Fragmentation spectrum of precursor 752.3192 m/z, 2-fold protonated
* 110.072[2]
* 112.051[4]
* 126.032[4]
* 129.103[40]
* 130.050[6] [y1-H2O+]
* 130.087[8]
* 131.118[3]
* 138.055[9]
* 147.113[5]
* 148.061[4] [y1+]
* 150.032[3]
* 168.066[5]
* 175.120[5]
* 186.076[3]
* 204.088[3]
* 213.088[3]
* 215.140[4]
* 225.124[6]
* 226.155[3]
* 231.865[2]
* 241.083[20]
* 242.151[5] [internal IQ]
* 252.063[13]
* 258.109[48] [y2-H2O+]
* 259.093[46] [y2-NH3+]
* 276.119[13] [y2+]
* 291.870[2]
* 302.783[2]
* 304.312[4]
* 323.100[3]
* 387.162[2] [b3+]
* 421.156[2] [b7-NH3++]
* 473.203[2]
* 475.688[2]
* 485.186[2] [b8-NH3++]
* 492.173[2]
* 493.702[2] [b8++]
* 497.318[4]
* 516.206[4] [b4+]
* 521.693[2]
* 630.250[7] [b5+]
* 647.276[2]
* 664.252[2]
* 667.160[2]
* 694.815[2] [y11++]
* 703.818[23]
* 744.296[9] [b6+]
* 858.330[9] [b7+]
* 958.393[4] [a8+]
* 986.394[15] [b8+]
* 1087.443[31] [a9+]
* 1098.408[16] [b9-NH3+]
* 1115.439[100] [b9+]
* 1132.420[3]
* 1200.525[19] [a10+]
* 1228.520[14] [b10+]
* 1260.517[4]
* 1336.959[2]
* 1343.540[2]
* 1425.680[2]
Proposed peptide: DRDENNNQEIQE, 99%
Modified residues: none; Molecular formula: C57H90N20O28; Precursor mass error: +0.3 ppm; Bond coverage: 10 of 11; Protein's organism: Exaiptasia diaphana; Neutral mass: 1502.624 Da; Order not shown by the fragments: R2-D3

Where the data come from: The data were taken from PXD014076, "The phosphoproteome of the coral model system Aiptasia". Sample origin: Exaiptasia diaphana. Conditions of this sample: material: whole anemones; extract: TiO2 phosphopeptide enrichment after high pH fractionation. For digestion, trypsin was used. Charge deconvolution was applied to those fragments whose charge was readable.